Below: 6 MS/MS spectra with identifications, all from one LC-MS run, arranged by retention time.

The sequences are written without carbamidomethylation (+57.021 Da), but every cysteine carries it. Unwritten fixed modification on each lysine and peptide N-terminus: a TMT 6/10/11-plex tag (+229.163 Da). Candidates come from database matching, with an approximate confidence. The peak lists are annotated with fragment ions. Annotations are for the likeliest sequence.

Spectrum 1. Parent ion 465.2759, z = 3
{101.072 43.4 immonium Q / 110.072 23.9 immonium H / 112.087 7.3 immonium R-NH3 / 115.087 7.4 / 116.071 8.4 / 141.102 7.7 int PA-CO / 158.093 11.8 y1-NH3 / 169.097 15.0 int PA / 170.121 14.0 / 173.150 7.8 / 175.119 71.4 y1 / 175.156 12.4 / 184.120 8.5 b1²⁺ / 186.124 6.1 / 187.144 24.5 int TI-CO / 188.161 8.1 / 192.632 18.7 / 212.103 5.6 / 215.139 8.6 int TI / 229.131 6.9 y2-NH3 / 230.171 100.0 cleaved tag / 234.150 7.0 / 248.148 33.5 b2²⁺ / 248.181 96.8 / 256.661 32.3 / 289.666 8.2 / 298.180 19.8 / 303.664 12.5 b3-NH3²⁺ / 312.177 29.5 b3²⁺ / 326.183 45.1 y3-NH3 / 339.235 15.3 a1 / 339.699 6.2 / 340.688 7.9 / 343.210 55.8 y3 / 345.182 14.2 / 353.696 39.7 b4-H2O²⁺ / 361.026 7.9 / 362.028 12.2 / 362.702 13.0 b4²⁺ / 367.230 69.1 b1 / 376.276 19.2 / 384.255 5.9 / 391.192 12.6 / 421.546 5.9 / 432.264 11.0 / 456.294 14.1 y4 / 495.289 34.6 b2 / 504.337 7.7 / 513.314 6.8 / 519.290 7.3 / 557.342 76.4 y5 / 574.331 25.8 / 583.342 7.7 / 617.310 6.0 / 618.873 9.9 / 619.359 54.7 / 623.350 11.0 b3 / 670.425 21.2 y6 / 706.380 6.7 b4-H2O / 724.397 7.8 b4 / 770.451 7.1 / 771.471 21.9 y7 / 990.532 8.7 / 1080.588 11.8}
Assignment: HQQTITIPAR
Confidence: 0.99
Theoretical neutral mass: 1392.8040 Da
Protein match: Complement C3 (C3, Q2UVX4)
Species: Bos taurus

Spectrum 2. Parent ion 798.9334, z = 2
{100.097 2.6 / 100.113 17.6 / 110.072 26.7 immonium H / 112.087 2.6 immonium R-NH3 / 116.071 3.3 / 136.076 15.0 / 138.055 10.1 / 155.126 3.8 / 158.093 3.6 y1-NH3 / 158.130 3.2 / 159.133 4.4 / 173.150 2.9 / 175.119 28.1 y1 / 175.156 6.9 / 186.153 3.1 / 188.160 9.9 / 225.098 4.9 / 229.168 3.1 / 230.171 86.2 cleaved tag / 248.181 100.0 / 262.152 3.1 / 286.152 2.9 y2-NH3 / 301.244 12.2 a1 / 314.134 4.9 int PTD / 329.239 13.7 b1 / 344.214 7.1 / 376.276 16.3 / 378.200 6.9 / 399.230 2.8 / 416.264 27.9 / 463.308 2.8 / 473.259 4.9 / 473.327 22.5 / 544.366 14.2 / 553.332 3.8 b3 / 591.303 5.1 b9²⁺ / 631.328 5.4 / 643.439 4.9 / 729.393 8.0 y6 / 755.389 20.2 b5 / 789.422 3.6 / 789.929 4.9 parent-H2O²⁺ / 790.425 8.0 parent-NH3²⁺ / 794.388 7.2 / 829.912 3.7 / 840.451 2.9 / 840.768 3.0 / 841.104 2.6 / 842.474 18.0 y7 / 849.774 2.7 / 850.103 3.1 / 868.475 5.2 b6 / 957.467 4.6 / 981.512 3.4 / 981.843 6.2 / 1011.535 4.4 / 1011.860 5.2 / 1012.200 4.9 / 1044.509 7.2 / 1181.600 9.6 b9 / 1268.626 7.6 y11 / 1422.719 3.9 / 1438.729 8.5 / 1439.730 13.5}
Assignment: VSHSDLPTDIQR
Confidence: 0.99
Theoretical neutral mass: 1595.8470 Da
Protein match: Ig-like domain-containing protein (A0AAA9U1D2)
Species: Bos taurus

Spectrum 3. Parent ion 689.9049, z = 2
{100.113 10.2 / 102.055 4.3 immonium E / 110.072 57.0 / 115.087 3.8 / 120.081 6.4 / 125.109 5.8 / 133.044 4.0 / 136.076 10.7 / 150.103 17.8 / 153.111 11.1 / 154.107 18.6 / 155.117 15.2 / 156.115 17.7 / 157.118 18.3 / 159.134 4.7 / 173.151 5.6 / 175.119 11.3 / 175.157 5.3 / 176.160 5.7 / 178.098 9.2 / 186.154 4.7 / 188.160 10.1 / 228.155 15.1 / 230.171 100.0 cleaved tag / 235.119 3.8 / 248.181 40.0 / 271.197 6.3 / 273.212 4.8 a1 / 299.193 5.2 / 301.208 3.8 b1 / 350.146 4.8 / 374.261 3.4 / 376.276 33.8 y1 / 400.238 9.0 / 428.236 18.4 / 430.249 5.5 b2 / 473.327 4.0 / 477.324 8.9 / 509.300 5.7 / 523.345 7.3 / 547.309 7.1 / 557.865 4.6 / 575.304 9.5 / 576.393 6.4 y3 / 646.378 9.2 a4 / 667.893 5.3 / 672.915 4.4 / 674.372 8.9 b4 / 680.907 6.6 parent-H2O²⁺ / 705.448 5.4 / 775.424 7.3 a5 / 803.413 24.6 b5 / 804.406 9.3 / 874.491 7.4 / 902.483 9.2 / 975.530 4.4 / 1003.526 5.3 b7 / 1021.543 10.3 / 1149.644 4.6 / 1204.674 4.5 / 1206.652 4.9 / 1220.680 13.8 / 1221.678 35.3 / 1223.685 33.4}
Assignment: AEIMESIK
Confidence: 0.90
Theoretical neutral mass: 1377.7943 Da
Protein match: Structural maintenance of chromosomes protein 1A (SMC1A, O97593)
Species: Bos taurus

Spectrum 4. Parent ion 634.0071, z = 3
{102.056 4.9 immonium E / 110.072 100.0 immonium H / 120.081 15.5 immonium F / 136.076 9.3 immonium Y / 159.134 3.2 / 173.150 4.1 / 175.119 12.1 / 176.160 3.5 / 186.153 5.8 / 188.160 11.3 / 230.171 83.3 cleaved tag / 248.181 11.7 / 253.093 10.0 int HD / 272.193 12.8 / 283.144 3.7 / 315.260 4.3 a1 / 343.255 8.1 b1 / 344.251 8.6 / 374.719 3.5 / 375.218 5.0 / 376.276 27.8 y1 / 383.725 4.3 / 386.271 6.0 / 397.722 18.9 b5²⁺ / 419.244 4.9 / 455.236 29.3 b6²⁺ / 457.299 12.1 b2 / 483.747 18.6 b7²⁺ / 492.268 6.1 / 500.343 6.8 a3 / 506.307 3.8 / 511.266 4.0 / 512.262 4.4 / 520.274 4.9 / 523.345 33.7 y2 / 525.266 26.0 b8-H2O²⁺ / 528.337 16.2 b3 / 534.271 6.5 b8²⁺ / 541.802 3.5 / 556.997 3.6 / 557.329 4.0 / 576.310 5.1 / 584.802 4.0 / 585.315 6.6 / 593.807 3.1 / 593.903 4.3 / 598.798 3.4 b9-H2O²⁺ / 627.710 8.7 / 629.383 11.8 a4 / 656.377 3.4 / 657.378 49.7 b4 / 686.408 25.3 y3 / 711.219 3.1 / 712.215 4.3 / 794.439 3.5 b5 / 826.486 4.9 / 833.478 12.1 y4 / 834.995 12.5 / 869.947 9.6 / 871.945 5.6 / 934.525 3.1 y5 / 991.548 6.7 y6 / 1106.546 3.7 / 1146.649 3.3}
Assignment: LNAEHDGTFYFK
Confidence: 0.99
Theoretical neutral mass: 1898.9932 Da
Protein match: Kininogen-2 (KNG2, P01045)
Species: Bos taurus

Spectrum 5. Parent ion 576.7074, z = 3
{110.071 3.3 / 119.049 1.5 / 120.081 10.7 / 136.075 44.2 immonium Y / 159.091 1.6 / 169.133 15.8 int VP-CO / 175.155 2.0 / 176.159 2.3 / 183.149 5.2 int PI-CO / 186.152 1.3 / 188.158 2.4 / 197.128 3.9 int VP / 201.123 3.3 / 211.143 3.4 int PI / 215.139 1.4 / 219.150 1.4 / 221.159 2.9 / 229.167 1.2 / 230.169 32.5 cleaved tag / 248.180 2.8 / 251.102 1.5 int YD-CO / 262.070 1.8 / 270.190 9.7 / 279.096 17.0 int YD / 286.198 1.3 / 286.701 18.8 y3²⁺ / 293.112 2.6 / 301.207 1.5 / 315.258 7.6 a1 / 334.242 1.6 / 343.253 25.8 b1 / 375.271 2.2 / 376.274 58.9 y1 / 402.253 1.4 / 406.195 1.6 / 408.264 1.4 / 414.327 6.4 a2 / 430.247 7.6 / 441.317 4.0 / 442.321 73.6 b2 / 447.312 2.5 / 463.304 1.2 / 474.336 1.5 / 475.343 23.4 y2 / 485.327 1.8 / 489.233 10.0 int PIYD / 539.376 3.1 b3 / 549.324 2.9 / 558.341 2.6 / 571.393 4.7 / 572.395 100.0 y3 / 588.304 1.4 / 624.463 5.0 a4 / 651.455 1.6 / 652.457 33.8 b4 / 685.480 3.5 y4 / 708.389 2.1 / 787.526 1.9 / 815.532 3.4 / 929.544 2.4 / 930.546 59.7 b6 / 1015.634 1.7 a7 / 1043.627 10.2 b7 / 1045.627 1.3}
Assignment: LVPIYDLIPVK
Confidence: 0.99
Theoretical neutral mass: 1727.1003 Da
Protein match: Complement component C9 (C9, Q3MHN2)
Species: Bos taurus

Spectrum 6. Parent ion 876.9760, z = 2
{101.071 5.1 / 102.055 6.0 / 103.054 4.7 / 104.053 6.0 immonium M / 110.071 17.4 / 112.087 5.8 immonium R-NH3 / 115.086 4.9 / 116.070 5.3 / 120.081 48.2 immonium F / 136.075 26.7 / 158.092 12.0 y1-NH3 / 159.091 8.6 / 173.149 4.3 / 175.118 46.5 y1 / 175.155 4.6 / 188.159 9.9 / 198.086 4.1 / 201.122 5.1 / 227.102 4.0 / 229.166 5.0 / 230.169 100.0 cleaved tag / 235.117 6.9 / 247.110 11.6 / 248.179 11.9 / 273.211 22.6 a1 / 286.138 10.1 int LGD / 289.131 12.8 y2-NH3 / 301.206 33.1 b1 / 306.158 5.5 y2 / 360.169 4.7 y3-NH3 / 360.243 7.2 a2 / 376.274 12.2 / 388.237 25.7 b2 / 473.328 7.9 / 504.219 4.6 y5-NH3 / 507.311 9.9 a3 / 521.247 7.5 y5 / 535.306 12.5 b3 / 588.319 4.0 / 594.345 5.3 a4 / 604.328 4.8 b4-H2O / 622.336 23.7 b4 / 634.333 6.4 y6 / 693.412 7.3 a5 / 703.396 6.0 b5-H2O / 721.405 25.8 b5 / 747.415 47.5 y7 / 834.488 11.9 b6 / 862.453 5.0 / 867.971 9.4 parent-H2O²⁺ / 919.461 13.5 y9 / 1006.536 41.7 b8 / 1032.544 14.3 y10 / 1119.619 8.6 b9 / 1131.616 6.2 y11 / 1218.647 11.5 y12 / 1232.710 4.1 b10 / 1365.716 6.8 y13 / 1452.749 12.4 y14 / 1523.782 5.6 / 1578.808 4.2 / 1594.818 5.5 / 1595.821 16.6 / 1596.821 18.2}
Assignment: ASFSVLGDILGSAMR
Confidence: 0.90
Theoretical neutral mass: 1751.9443 Da
Protein match: Alpha-2-macroglobulin (A2M, Q7SIH1)
Species: Bos taurus

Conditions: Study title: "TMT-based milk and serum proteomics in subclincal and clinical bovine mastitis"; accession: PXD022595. Species: Bos taurus. Sample details: material: serum. The peptides result from digestion with trypsin. Acquired on Q Exactive.